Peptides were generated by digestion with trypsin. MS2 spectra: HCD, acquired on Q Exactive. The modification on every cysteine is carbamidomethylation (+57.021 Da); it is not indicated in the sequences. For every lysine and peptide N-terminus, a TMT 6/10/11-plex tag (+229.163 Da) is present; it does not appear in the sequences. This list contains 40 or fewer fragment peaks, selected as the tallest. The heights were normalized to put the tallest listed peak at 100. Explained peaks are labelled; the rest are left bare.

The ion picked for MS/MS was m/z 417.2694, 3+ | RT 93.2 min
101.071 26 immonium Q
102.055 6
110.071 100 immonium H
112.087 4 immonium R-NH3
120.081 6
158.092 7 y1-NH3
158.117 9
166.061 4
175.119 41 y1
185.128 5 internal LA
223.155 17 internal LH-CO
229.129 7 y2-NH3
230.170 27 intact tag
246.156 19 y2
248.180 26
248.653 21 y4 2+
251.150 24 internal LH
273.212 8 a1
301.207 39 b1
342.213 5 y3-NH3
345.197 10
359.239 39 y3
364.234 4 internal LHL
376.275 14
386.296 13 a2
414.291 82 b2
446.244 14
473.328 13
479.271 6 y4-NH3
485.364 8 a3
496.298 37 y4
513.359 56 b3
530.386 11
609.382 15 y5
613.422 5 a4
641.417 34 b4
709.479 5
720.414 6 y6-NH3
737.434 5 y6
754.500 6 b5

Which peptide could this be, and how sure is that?
#1 ALVQLHLAR 99%